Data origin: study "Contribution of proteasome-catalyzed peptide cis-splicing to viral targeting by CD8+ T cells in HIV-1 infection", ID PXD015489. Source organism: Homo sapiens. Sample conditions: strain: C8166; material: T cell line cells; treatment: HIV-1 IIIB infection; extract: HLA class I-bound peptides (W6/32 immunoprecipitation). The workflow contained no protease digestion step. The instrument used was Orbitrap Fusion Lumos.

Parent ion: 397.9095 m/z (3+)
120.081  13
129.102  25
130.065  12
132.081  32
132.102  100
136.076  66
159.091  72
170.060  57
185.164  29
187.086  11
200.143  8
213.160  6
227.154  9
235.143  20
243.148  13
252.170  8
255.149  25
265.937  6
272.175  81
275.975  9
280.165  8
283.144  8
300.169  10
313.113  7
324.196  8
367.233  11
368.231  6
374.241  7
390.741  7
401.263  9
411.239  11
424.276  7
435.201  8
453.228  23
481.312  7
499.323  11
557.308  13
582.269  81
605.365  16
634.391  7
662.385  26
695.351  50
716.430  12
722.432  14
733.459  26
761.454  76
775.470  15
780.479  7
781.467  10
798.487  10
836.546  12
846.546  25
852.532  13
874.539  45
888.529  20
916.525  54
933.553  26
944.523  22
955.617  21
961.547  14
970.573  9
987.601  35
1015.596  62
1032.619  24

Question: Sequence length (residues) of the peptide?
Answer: Number of residues: 9.

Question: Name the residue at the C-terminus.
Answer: L/I = leucine or isoleucine.

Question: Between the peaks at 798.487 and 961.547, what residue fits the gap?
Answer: The spacing of 163.060 matches tyrosine (Y), whose residue mass is 163.063.

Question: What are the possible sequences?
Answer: WIKEKIYVL
ID confidence: 99%

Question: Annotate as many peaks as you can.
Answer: 132.102 = y(1), 136.076 = imm Y, 159.091 = imm W, 213.160 = y(2)-H2O, 272.175 = a(2), 300.169 = b(2), 390.741 = b(6)-H2O 2+, 411.239 = b(3)-NH3, 499.323 = int. IKEK, 557.308 = b(4), 780.479 = b(6)-H2O, 781.467 = b(6)-NH3, 798.487 = b(6), 874.539 = y(7)-H2O, 933.553 = a(7), 944.523 = b(7)-NH3, 961.547 = b(7)

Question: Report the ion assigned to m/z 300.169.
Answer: The peak at m/z 300.169 is assigned to b(2), which represents the first 2 residues (WI), charge 1+.